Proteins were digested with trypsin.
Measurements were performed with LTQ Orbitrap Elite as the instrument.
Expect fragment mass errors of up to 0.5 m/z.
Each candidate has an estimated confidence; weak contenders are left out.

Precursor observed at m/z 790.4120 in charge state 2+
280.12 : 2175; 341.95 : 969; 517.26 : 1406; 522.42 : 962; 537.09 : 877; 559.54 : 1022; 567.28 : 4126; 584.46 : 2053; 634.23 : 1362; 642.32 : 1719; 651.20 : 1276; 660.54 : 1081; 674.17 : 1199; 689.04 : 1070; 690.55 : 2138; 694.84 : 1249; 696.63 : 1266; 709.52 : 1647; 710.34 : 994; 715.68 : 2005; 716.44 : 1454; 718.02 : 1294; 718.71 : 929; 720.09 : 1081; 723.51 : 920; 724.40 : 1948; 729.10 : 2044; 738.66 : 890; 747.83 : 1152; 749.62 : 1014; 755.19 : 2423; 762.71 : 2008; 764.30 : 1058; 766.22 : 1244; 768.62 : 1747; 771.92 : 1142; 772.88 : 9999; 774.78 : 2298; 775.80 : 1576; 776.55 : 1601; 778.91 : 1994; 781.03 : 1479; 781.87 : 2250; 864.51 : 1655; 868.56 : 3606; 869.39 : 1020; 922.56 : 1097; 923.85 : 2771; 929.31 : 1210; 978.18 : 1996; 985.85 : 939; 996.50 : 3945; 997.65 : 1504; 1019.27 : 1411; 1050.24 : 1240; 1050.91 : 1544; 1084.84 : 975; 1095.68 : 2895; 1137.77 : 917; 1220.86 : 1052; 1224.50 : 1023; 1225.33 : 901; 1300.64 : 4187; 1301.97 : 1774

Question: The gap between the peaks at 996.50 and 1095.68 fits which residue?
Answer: The gap amounts to 99.18; the matching residue is valine (V) at residue mass 99.07.

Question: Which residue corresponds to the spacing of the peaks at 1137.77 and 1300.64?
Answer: A gap of 162.87 fits tyrosine (Y), residue mass 163.06.

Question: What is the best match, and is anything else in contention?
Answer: {"AGNLEVKPLQSYFN": 0.99}

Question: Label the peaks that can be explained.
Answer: 280.12 -> y(2); 868.56 -> y(7); 996.50 -> y(8); 1095.68 -> y(9); 1224.50 -> y(10); 755.19 -> y(13)²⁺; 584.46 -> b(6); 922.56 -> b(9); 1137.77 -> b(11); 1300.64 -> b(12); 567.28 -> b(6)-NH3; 869.39 -> y(7) iso1; 997.65 -> y(8) iso1; 1225.33 -> y(10) iso1

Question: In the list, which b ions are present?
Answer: b6, b9, b11 and b12.

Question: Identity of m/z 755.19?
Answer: m/z 755.19: y(13)²⁺, the last 13 residues (GNLEVKPLQSYFN), charge 2+.

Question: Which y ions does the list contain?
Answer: y2, y7, y8, y9, y10 and y13.

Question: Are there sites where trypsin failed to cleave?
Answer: None were missed.